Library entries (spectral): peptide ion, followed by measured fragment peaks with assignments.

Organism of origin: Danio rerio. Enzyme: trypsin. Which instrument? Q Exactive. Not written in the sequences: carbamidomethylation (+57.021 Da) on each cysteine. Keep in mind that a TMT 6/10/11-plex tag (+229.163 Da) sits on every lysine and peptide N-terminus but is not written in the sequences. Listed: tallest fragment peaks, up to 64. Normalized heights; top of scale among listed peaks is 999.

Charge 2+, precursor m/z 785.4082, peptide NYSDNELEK
{110.072, 78}
{136.076, 27} (imm. Y)
{168.829, 23}
{173.150, 106}
{175.119, 89}
{175.156, 98}
{186.153, 70}
{187.072, 33}
{188.160, 24}
{230.170, 999} (intact tag)
{247.197, 27}
{248.180, 36}
{267.134, 36}
{316.219, 122} (a1)
{324.156, 73}
{344.213, 385} (b1)
{376.276, 412} (y1)
{405.174, 23}
{472.296, 23}
{473.331, 23}
{479.284, 133} (a2)
{505.319, 164} (y2)
{507.275, 143} (b2)
{566.315, 24} (a3)
{594.309, 75} (b3)
{618.404, 114} (y3)
{692.313, 28} (b4-NH3)
{709.335, 245} (b4)
{747.448, 32} (y4)
{776.898, 66} (precursor-NH3^2)
{823.381, 69} (b5)
{844.460, 43} (y5-NH3)
{861.489, 110} (y5)
{907.406, 32}
{924.426, 117} (a6)
{952.420, 200} (b6)
{1063.549, 34} (y7)
{1065.506, 31} (b7)
{1125.581, 25}
{1194.552, 76} (b8)
{1212.565, 32}
{1227.614, 35}
{1341.648, 26}
{1396.673, 39}
{1397.672, 42}
{1412.698, 125}
{1413.698, 144}
{1415.703, 144}
Assignment confidence: very high

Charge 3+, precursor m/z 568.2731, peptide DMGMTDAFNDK
{114.427, 74}
{120.081, 999} (imm. F)
{162.756, 83}
{230.171, 631} (intact tag)
{345.197, 152} (b1)
{376.276, 668} (y1)
{476.239, 115} (b2)
{491.303, 273} (y2)
{533.260, 640} (b3)
{605.346, 117} (y3)
{636.302, 151} (a4)
{664.302, 272} (b4)
{880.377, 589} (b6)
Assignment confidence: very high

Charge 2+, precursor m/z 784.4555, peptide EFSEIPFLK
{120.081, 162} (imm. F)
{164.763, 137}
{230.170, 999} (intact tag)
{331.219, 161} (a1)
{359.213, 214} (b1)
{376.277, 249} (y1)
{694.361, 176} (a4)
{722.356, 479} (b4)
{733.481, 588} (y4)
{835.439, 190} (b5)
Assignment confidence: very high